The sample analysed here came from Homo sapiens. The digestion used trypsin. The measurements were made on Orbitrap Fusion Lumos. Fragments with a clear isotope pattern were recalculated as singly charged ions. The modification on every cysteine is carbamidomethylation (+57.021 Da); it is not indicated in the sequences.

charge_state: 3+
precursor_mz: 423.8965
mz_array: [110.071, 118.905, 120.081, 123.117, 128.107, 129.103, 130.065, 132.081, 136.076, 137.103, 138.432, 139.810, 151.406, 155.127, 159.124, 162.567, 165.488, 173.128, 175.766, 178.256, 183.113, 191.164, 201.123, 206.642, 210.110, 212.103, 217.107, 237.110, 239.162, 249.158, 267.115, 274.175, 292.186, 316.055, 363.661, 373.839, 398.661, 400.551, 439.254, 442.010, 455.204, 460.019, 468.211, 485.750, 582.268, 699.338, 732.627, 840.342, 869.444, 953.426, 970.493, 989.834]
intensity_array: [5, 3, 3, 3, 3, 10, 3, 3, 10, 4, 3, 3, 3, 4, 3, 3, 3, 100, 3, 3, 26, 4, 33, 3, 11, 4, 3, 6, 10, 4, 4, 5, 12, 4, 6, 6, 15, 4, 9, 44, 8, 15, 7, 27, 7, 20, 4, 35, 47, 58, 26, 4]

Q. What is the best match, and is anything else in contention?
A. TVVTGIEMFHK(+8.01)
Assignment confidence: confident
Lower-ranked matches: -

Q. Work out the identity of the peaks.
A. 110.071: immonium H, 120.081: immonium F, 155.127: y1, 173.128: a2, 183.113: b2-H2O, 201.123: b2, 274.175: y2-H2O, 292.186: y2, 439.254: y3, 485.750: y8++, 699.338: y5, 869.444: y7, 970.493: y8

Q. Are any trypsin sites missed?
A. None present.